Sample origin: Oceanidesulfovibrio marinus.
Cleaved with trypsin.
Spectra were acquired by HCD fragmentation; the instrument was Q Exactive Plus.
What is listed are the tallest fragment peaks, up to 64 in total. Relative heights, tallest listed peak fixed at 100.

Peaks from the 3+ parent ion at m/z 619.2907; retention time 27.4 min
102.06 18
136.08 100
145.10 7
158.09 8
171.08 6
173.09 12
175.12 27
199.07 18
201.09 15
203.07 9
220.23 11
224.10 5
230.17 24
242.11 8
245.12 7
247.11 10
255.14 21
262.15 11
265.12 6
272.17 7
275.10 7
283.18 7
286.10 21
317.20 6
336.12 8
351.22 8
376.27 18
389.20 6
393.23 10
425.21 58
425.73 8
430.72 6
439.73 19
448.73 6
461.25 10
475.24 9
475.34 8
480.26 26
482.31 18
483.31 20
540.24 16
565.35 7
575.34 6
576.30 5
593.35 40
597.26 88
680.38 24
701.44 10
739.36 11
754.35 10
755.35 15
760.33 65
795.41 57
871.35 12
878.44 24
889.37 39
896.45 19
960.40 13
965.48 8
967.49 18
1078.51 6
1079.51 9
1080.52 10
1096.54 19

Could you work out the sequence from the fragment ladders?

Neutral mass 1854.850 Da (precursor m/z 619.2907, 3+).

Beginning at water plus a proton (19.018), read the y ions from the C-terminus:
y1 175.12: +156.10 = R
y2 262.15: +87.03 = S
y3 425.21: +163.06 = Y
y4 540.24: +115.03 = D
y5 597.26: +57.02 = G
y6 760.33: +163.07 = Y
y7 889.37: +129.04 = E
y8 960.40: +71.03 = A
Remaining mass between the last y ion and MH+: 895.46 = an open gap

Series: b; read from: N-terminus; start: a proton (1.007):
b1 393.23: +392.22 = Y with the terminal +229.16
b2 480.26: +87.03 = S
b3 593.35: +113.09 = L/I
b4 680.38: +87.03 = S
b5 795.41: +115.03 = D
b6 896.45: +101.04 = T
b7 967.49: +71.04 = A
b8 1096.54: +129.05 = E

The match is [+229.1629]-YSISDTAEYGDYSR (calculated mass 1854.847 Da). The masses do not tell L from I, so that choice is not read from the ladders.

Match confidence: very high
Annotated peaks: 102.06 immonium E, 136.08 immonium Y, 145.10 TA-CO internal, 158.09 y1-NH3, 173.09 TA internal, 175.12 y1, 201.09 AE internal, 203.07 SD internal, 230.17 cleaved tag, 245.12 y2-NH3, 262.15 y2, 336.12 YGD internal, 393.23 b1, 425.21 y3, 480.26 b2, 540.24 y4, 565.35 a3, 575.34 b3-H2O, 593.35 b3, 597.26 y5, 680.38 b4, 760.33 y6, 795.41 b5, 871.35 y7-H2O, 878.44 b6-H2O, 889.37 y7, 896.45 b6, 960.40 y8, 967.49 b7, 1096.54 b8